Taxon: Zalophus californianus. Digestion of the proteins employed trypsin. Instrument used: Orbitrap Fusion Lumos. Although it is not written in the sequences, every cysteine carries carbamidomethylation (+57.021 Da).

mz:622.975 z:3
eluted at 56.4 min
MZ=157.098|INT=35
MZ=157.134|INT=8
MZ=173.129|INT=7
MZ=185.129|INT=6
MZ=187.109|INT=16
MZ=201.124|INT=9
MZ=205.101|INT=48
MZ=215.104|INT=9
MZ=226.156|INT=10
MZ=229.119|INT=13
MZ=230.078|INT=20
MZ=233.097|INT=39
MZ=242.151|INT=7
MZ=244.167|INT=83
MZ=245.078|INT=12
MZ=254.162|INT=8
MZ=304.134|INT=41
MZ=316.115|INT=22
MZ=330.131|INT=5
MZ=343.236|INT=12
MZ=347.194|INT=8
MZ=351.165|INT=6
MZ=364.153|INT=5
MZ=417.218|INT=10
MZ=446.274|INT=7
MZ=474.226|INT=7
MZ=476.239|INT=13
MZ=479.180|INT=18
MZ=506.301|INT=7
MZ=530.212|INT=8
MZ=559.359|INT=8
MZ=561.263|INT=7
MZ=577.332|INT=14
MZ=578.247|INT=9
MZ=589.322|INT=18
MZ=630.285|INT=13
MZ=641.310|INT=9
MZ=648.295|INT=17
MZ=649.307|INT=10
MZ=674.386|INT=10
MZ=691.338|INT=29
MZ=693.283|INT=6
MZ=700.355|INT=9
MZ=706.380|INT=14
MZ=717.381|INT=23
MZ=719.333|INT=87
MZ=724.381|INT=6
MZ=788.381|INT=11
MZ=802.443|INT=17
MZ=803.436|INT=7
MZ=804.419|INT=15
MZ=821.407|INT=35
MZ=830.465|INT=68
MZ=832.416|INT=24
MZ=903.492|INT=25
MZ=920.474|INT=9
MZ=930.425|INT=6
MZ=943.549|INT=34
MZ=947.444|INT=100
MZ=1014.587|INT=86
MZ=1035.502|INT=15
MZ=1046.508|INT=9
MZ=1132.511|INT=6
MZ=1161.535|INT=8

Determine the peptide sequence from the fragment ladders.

Precursor m/z = 622.975, charge = 3+, neutral mass = 1865.903 Da.

y series, read from the C-terminus, starting from water plus a proton (19.018):
y2 244.167: +225.149 = a mass that would fit K + P
y3 343.236: +99.069 = V
y4 506.301: +163.065 = Y
y5 577.332: +71.031 = A
y6 706.380: +129.048 = E
y7 821.407: +115.027 = D
y8 920.474: +99.067 = V
y9 1035.502: +115.028 = D
MH+ exceeds the last y ion by 831.41, corresponding to an open gap

b series, read from the N-terminus, starting from a proton (1.007):
b2 254.162: +253.155 = a mass that would fit P + R
b4 561.263: +307.101 = a mass that would fit C(+57.02) + F
b5 648.295: +87.032 = S
b6 719.333: +71.038 = A
b7 832.416: +113.083 = L/I
b8 947.444: +115.028 = D
b9 1046.508: +99.064 = V
b10 1161.535: +115.027 = D

What the steps support is (253.155 Da)(307.101 Da)SALDVDEAYV(225.149 Da); they leave the rest open. Mass does not tell L from I, so L stands for either.

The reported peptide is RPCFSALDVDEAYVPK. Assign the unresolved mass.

253.155 = RP (calculated 253.154)
307.101 = C(+57.02)F (calculated 307.099)
225.149 = PK (calculated 225.148)
Whole peptide: calculated 1865.898 Da, measured 1865.903.

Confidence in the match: 0.99
Fragment ions: 244.167: y2, 343.236: y3, 506.301: y4, 577.332: y5, 706.380: y6, 821.407: y7, 920.474: y8, 1035.502: y9, 254.162: b2, 561.263: b4, 648.295: b5, 719.333: b6, 832.416: b7, 947.444: b8, 474.226: b8(2+), 1046.508: b9, 1161.535: b10, 226.156: y2-H2O, 630.285: b5-H2O, 351.165: b6-H2O(2+), 930.425: b8-NH3, 691.338: a6, 804.419: a7, 316.115: int(DEA), 330.131: int(DVD), 364.153: int(EAY), 479.180: int(DEAY)
Probable second peptide in the scan: TMAILQIEAEK/2 at m/z 623.84, with 233.097: b2, 304.134: b3, 347.194: y3, 417.218: b4, 476.239: y4, 589.322: y5, 717.381: y6, 830.465: y7, 943.549: y8, 1014.587: y9